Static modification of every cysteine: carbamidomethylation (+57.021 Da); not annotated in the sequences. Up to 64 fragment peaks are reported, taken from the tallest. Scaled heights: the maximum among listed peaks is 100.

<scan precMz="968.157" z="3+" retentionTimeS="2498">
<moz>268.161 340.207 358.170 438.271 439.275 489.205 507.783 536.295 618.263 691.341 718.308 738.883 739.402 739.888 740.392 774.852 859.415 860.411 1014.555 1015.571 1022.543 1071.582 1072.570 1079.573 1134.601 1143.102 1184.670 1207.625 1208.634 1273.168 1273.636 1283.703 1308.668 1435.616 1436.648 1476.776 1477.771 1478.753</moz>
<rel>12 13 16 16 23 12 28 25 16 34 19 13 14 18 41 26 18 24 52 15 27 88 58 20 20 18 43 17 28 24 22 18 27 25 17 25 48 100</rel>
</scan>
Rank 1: TGQAMEQLAFDDGAIAVLGPLLADDSKR [0.90]
Formula: C125H204N34O43S; Cleavages seen: 10 of 27; Species: Myxococcus xanthus; Neutral mass: 2901.449 Da
Identified fragments: 358.170 (b(4)) | 489.205 (b(5)) | 507.783 (y(9)++) | 536.295 (y(10)++) | 618.263 (b(6)) | 691.341 (y(6)) | 859.415 (b(8)) | 1014.555 (y(9)) | 1022.543 (y(20)++) | 1071.582 (y(10)) | 1134.601 (y(22)-NH3++) | 1143.102 (y(22)++) | 1184.670 (y(11)) | 1207.625 (y(23)++) | 1273.168 (y(24)++) | 1308.668 (y(25)++) | 1435.616 (b(14))

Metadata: The specimen is from Myxococcus xanthus DK 1622. Protein digestion was performed with trypsin. Instrument used: Orbitrap Exploris 480. Fragmentation used: HCD.